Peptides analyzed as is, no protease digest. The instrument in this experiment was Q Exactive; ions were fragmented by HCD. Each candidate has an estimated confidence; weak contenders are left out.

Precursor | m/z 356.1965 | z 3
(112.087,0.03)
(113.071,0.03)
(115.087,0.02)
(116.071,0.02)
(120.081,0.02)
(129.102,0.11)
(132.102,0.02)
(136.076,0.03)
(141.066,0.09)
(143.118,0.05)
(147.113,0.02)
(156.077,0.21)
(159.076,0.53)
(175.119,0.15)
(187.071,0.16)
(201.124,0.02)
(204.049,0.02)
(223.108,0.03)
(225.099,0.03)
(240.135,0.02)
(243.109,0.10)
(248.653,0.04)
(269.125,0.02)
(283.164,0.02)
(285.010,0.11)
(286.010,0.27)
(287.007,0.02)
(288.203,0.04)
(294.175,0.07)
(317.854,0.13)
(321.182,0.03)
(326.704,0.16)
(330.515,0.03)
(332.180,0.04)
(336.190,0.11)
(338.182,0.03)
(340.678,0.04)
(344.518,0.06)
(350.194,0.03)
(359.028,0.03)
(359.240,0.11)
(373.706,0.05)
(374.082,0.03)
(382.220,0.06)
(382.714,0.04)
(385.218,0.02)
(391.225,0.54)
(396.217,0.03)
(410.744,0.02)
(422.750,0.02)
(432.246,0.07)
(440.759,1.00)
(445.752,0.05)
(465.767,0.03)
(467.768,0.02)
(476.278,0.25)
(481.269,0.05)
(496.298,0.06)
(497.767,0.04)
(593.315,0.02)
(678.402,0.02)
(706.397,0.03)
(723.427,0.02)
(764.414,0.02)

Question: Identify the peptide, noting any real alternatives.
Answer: DAVERHALR
Assignment confidence: confident
Competing matches: none found

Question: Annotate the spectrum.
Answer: y1 +R 175.119 | y2 +L 288.203 | y3 +A 359.240 | y4 +H 496.298 | y4²⁺ 248.653 | y5²⁺ +R 326.704 | y6²⁺ +E 391.225 | y7²⁺ +V 440.759 | y7³⁺ 294.175 | y8²⁺ +A 476.278 | y8³⁺ 317.854 | b2 +DA 187.071 | y6-NH3 764.414 | y6-H2O²⁺ 382.220 | y6-NH3²⁺ 382.714 | y7-NH3²⁺ 432.246 | y8-NH3²⁺ 467.768 | a2 159.076 | p-H2O³⁺ 350.194 | internal-VER 385.218 | R-NH3 immonium 112.087